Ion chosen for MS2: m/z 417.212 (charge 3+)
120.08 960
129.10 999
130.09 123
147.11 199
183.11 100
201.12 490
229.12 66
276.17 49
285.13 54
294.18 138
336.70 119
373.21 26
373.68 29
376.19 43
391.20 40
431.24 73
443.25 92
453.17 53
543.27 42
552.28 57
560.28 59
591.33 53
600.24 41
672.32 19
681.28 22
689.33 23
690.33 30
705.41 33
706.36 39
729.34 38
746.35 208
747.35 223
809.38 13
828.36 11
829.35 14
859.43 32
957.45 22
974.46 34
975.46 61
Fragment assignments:
| m/z | ion |
|---|---|
| 147.11 | y1 |
| 294.18 | y2 |
| 431.24 | y3 |
| 560.28 | y4 |
| 689.33 | y5 |
| 746.35 | y6 |
| 373.68 | y6 2+ |
| 859.43 | y7 |
| 974.46 | y8 |
| 276.17 | b2 |
| 391.20 | b3 |
| 129.10 | y1-H2O |
| 130.09 | y1-NH3 |
| 201.12 | int. DL-CO |
| 229.12 | int. DL |
| 285.13 | int. HF |
| 453.17 | int. GEEH |
| 120.08 | immonium F |
Best candidate: FKDLGEEHFK
Conf.: 99%
Mods: none; Formula: C58H84N14O17; Monoisotopic mass: 1248.6139 Da; Matched intensity: 77%; Precursor neutral mass: 1248.614 Da

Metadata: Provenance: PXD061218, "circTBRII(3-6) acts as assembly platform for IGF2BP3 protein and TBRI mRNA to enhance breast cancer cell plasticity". Sample: Homo sapiens. Experimental condition: strain: MDA-MB-231; material: cell lysate; extract: RNA pull-down with biotinylated antisense probe, on-bead tryptic digest. The proteins had been digested by trypsin. The peptide ions were fragmented by HCD; the mass spectrometer was Orbitrap Exploris 480.